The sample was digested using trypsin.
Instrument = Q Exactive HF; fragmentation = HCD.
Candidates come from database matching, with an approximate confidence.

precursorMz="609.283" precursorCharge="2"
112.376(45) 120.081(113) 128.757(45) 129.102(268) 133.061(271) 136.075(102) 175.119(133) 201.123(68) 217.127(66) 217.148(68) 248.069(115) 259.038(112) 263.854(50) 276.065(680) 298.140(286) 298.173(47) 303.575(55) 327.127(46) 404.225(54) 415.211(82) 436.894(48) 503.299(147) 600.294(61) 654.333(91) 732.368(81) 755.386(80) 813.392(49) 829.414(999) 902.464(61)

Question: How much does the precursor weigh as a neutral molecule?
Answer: Subtract 1.00728 from the m/z and multiply the result by 2: 1216.551 Da.

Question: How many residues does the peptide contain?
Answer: 10 amino acid residues.

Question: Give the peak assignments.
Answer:
175.119 y1
201.123 int(VT)
248.069 a2
276.065 b2
327.127 int(PND)
404.225 y3
415.211 y7 2+
503.299 y4
732.368 y6
829.414 y7

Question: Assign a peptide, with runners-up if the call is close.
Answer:
1. DC(cam)IPNDVTQR (0.99)

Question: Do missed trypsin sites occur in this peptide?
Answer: None present.